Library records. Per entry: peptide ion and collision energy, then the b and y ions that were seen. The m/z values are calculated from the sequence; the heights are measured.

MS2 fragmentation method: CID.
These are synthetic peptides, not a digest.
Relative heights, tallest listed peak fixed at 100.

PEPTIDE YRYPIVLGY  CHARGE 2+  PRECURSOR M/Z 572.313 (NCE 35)
| 182.081 | 19 | (y1);
| 239.103 | 47 | (y2);
| 320.172 | 5 | (b2);
| 347.190 | 1 | (b5^2);
| 352.187 | 37 | (y3);
| 396.724 | 4 | (b6^2);
| 451.255 | 14 | (y4);
| 453.266 | 31 | (b7^2);
| 481.777 | 67 | (b8^2);
| 483.235 | 6 | (b3);
| 564.339 | 3 | (y5);
| 580.288 | 1 | (b4);
| 661.392 | 5 | (y6);
| 693.372 | 23 | (b5);
| 792.440 | 83 | (b6);
| 824.455 | 7 | (y7);
| 905.524 | 100 | (b7);
| 962.546 | 39 | (b8);
| 980.556 | 1 | (y8)

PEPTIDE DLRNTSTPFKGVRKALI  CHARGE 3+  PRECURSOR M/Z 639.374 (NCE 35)
| 193.113 | 1 | (b3^2);
| 222.663 | 1 | (y4^2);
| 229.118 | 1 | (b2);
| 245.186 | 8 | (y2);
| 250.135 | 1 | (b4^2);
| 300.659 | 1 | (b5^2);
| 300.713 | 1 | (y5^2);
| 316.223 | 1 | (y3);
| 344.175 | 1 | (b6^2);
| 350.247 | 1 | (y6^2);
| 378.758 | 12 | (y7^2);
| 385.219 | 7 | (b3);
| 394.698 | 1 | (b7^2);
| 442.806 | 12 | (y8^2);
| 443.225 | 5 | (b8^2);
| 444.318 | 4 | (y4);
| 499.262 | 18 | (b4);
| 516.340 | 5 | (y9^2);
| 516.759 | 5 | (b9^2);
| 564.866 | 43 | (y10^2);
| 580.807 | 8 | (b10^2);
| 600.310 | 15 | (b5);
| 600.419 | 15 | (y5);
| 609.317 | 8 | (b11^2);
| 615.390 | 6 | (y11^2);
| 658.852 | 4 | (b12^2);
| 658.906 | 4 | (y12^2);
| 687.342 | 7 | (b6);
| 699.488 | 9 | (y6);
| 709.430 | 5 | (y13^2);
| 736.902 | 10 | (b13^2);
| 756.509 | 100 | (y7);
| 766.451 | 9 | (y14^2);
| 788.390 | 52 | (b7);
| 800.950 | 12 | (b14^2);
| 836.468 | 22 | (b15^2);
| 844.502 | 6 | (y15^2);
| 884.604 | 31 | (y8);
| 885.442 | 11 | (b8);
| 893.010 | 16 | (b16^2);
| 1031.672 | 9 | (y9);
| 1032.511 | 32 | (b9);
| 1128.725 | 9 | (y10);
| 1160.606 | 6 | (b10);
| 1217.627 | 1 | (b11);
| 1229.773 | 1 | (y11);
| 1316.696 | 1 | (b12);
| 1316.805 | 1 | (y12)

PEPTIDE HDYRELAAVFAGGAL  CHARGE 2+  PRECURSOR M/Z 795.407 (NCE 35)
| 253.093 | 3 | (b2);
| 260.160 | 1 | (y3);
| 317.182 | 2 | (y4);
| 388.219 | 5 | (y5);
| 416.156 | 1 | (b3);
| 443.214 | 2 | (b7^2);
| 478.733 | 8 | (b8^2);
| 528.267 | 18 | (b9^2);
| 535.287 | 21 | (y6);
| 572.258 | 2 | (b4);
| 587.833 | 6 | (y12^2);
| 601.801 | 23 | (b10^2);
| 634.356 | 8 | (y7);
| 637.320 | 41 | (b11^2);
| 665.831 | 27 | (b12^2);
| 669.364 | 1 | (y13^2);
| 694.341 | 68 | (b13^2);
| 701.300 | 4 | (b5);
| 705.393 | 5 | (y8);
| 729.860 | 100 | (b14^2);
| 776.430 | 7 | (y9);
| 814.384 | 8 | (b6);
| 885.421 | 14 | (b7);
| 889.514 | 1 | (y10);
| 956.458 | 22 | (b8);
| 1018.557 | 1 | (y11);
| 1055.527 | 65 | (b9);
| 1174.658 | 3 | (y12);
| 1202.595 | 17 | (b10);
| 1273.632 | 6 | (b11);
| 1330.654 | 1 | (b12);
| 1337.721 | 8 | (y13);
| 1387.675 | 1 | (b13);
| 1452.748 | 2 | (y14);
| 1458.712 | 1 | (b14)

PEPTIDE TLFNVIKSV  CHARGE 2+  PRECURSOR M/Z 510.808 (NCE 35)
| 205.118 | 37 | (y2);
| 215.139 | 35 | (b2);
| 273.186 | 1 | (y5^2);
| 330.208 | 1 | (y6^2);
| 333.213 | 38 | (y3);
| 362.207 | 12 | (b3);
| 403.742 | 20 | (y7^2);
| 408.753 | 4 | (b7^2);
| 446.297 | 48 | (y4);
| 452.269 | 26 | (b8^2);
| 460.284 | 2 | (y8^2);
| 476.250 | 5 | (b4);
| 545.366 | 9 | (y5);
| 575.319 | 31 | (b5);
| 659.409 | 28 | (y6);
| 688.403 | 43 | (b6);
| 806.477 | 100 | (y7);
| 816.498 | 42 | (b7);
| 903.530 | 20 | (b8);
| 919.561 | 1 | (y8)

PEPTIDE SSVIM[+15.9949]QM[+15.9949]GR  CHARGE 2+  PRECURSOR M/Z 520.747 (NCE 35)
| 175.071 | 4 | (b2);
| 175.119 | 4 | (y1);
| 232.140 | 13 | (y2);
| 254.121 | 1 | (y4^2);
| 274.140 | 24 | (b3);
| 327.639 | 8 | (y5^2);
| 379.176 | 15 | (y3);
| 384.181 | 48 | (y6^2);
| 387.224 | 18 | (b4);
| 433.715 | 74 | (y7^2);
| 477.231 | 10 | (y8^2);
| 507.234 | 49 | (y4);
| 534.259 | 7 | (b5);
| 654.270 | 100 | (y5);
| 662.318 | 5 | (b6);
| 767.354 | 71 | (y6);
| 809.353 | 9 | (b7);
| 866.375 | 10 | (b8);
| 866.422 | 10 | (y7);
| 953.454 | 1 | (y8)

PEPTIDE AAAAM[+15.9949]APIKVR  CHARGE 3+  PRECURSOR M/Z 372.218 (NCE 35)
| 143.081 | 7 | (b2);
| 175.119 | 1 | (y1);
| 201.645 | 1 | (y3^2);
| 214.119 | 1 | (b3);
| 258.187 | 1 | (y4^2);
| 274.187 | 1 | (y2);
| 285.156 | 1 | (b4);
| 306.713 | 1 | (y5^2);
| 342.232 | 1 | (y6^2);
| 402.282 | 1 | (y3);
| 415.749 | 2 | (y7^2);
| 421.234 | 1 | (b9^2);
| 432.191 | 1 | (b5);
| 451.268 | 10 | (y8^2);
| 470.768 | 1 | (b10^2);
| 486.787 | 100 | (y9^2);
| 503.228 | 1 | (b6);
| 515.366 | 1 | (y4);
| 522.305 | 6 | (y10^2);
| 600.281 | 1 | (b7);
| 612.419 | 1 | (y5);
| 683.456 | 1 | (y6);
| 841.460 | 1 | (b9)

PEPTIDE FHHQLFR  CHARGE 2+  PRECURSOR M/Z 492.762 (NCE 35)
| 175.119 | 3 | (y1);
| 282.169 | 1 | (y4^2);
| 285.135 | 67 | (b2);
| 322.187 | 4 | (y2);
| 332.172 | 1 | (b5^2);
| 350.698 | 7 | (y5^2);
| 405.706 | 2 | (b6^2);
| 419.228 | 17 | (y6^2);
| 422.194 | 9 | (b3);
| 435.271 | 6 | (y3);
| 550.252 | 3 | (b4);
| 563.330 | 12 | (y4);
| 663.336 | 3 | (b5);
| 700.389 | 100 | (y5);
| 810.405 | 3 | (b6);
| 837.448 | 1 | (y6)

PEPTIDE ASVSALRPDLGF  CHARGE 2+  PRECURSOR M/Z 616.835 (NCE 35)
| 223.108 | 6 | (y2);
| 258.145 | 1 | (b3);
| 336.192 | 3 | (y3);
| 343.203 | 1 | (b7^2);
| 345.177 | 3 | (b4);
| 409.232 | 1 | (y7^2);
| 416.214 | 5 | (b5);
| 444.751 | 1 | (y8^2);
| 449.243 | 1 | (b9^2);
| 451.219 | 1 | (y4);
| 488.267 | 2 | (y9^2);
| 505.785 | 9 | (b10^2);
| 529.298 | 9 | (b6);
| 534.296 | 58 | (b11^2);
| 537.801 | 15 | (y10^2);
| 548.271 | 96 | (y5);
| 581.317 | 2 | (y11^2);
| 685.399 | 100 | (b7);
| 704.373 | 38 | (y6);
| 782.452 | 1 | (b8);
| 817.457 | 46 | (y7);
| 888.494 | 13 | (y8);
| 897.479 | 4 | (b9);
| 975.526 | 22 | (y9);
| 1010.563 | 20 | (b10);
| 1067.584 | 11 | (b11);
| 1074.594 | 1 | (y10);
| 1161.626 | 1 | (y11)

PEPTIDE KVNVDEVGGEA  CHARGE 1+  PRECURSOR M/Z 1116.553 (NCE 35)
| 333.140 | 1 | (y4);
| 342.214 | 1 | (b3);
| 432.209 | 1 | (y5);
| 441.282 | 6 | (b4);
| 556.309 | 24 | (b5);
| 561.251 | 1 | (y6);
| 676.278 | 1 | (y7);
| 685.352 | 18 | (b6);
| 775.347 | 1 | (y8);
| 784.420 | 62 | (b7);
| 841.441 | 17 | (b8);
| 889.390 | 3 | (y9);
| 898.463 | 15 | (b9);
| 988.458 | 2 | (y10);
| 1027.505 | 100 | (b10)

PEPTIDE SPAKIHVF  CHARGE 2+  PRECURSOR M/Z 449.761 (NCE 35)
| 166.086 | 8 | (y1);
| 185.092 | 10 | (b2);
| 249.158 | 1 | (b5^2);
| 256.129 | 6 | (b3);
| 258.152 | 1 | (y4^2);
| 265.155 | 15 | (y2);
| 317.687 | 8 | (b6^2);
| 322.200 | 2 | (y5^2);
| 357.719 | 17 | (y6^2);
| 367.221 | 100 | (b7^2);
| 384.224 | 3 | (b4);
| 402.214 | 5 | (y3);
| 406.245 | 26 | (y7^2);
| 497.308 | 3 | (b5);
| 515.298 | 7 | (y4);
| 634.367 | 28 | (b6);
| 643.393 | 7 | (y5);
| 714.430 | 11 | (y6);
| 733.436 | 5 | (b7);
| 811.482 | 1 | (y7)

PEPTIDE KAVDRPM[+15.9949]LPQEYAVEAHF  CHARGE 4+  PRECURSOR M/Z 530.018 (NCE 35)
| 152.076 | 1 | (y2^2);
| 166.086 | 11 | (y1);
| 200.139 | 1 | (b2);
| 223.134 | 1 | (b6^3);
| 252.116 | 1 | (y4^2);
| 272.146 | 1 | (b7^3);
| 299.208 | 1 | (b3);
| 301.650 | 13 | (y5^2);
| 303.145 | 3 | (y2);
| 309.841 | 1 | (b8^3);
| 334.198 | 1 | (b6^2);
| 337.169 | 7 | (y6^2);
| 342.192 | 1 | (b9^3);
| 374.182 | 8 | (y3);
| 384.878 | 5 | (b10^3);
| 407.716 | 1 | (b7^2);
| 414.235 | 1 | (b4);
| 418.701 | 8 | (y7^2);
| 427.892 | 23 | (b11^3);
| 464.258 | 5 | (b8^2);
| 503.225 | 27 | (y4);
| 505.926 | 51 | (b13^3);
| 512.784 | 11 | (b9^2);
| 538.948 | 13 | (b14^3);
| 547.251 | 1 | (y9^2);
| 568.612 | 1 | (y14^3);
| 570.336 | 1 | (b5);
| 576.813 | 9 | (b10^2);
| 581.963 | 9 | (b15^3);
| 595.777 | 1 | (y10^2);
| 602.293 | 47 | (y5);
| 605.642 | 2 | (b16^3);
| 641.335 | 100 | (b11^2);
| 651.328 | 19 | (b17^3);
| 652.320 | 11 | (y11^2);
| 667.389 | 2 | (b6);
| 673.330 | 32 | (y6);
| 722.866 | 50 | (b12^2);
| 725.837 | 1 | (y12^2);
| 758.385 | 58 | (b13^2);
| 774.364 | 1 | (y13^2);
| 807.919 | 2 | (b14^2);
| 814.424 | 1 | (b7);
| 836.394 | 5 | (y7);
| 852.414 | 1 | (y14^2);
| 872.440 | 1 | (b15^2);
| 907.959 | 1 | (b16^2);
| 927.508 | 1 | (b8);
| 959.462 | 1 | (y16^2);
| 965.436 | 2 | (y8);
| 976.488 | 1 | (b17^2);
| 1024.561 | 1 | (b9);
| 1093.495 | 1 | (y9);
| 1190.548 | 1 | (y10)